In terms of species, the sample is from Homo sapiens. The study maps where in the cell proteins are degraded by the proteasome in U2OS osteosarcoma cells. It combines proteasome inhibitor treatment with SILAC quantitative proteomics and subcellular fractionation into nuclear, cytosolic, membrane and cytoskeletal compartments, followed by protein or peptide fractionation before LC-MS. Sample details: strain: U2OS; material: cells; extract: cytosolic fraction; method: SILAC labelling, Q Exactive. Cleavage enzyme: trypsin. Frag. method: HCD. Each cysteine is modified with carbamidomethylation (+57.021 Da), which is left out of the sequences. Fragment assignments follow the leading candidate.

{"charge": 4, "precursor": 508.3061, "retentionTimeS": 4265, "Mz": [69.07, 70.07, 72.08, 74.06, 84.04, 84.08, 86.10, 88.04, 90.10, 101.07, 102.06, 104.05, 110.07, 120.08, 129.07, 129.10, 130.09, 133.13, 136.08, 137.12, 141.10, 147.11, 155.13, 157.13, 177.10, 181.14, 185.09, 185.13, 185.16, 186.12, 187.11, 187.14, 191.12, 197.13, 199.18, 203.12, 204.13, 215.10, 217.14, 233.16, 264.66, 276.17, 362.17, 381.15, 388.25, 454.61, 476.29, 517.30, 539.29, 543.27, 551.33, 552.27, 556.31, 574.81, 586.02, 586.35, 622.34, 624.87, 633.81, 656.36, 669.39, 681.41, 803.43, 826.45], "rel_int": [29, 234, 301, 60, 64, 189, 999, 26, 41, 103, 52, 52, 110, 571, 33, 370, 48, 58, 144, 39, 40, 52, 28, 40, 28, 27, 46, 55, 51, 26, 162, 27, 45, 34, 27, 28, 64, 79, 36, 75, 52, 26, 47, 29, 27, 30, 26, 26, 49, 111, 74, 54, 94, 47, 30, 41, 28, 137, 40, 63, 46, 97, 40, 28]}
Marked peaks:
147.11,y1 +K
74.06,y1++
204.13,y2 +G
388.25,y4 +AL
517.30,y5 +E
551.33,y10++
624.87,y11++ +F
681.41,y12++ +L
454.61,y12+++
476.29,y17++++
129.07,b2 +GA
556.31,b6
669.39,b7 +I
129.10,y1-H2O
130.09,y1-NH3
186.12,y2-H2O
187.11,y2-NH3
120.08,b3-H2O++
185.09,b4-NH3++
101.07,a2
157.13,int AL-CO
185.13,int AL
276.17,int FK
84.04,imm. E-H2O
84.08,imm. K-NH3
86.10,imm. L/I
102.06,imm. E
Best match: GAKEGIILFKEKAKEALGK
Match confidence: confident, 99%
PTMs: none
Calculated monoisotopic mass: 2029.1936 Da
Error: +0.9 ppm
Share of listed intensity explained: 61%
Bond coverage: 9 of 18
Protein: Lupus La protein (SSB, P05455)
Residues: 267-285
Stretches of unproven order: G1-A2, K3-I6, K10-K14, A16-L17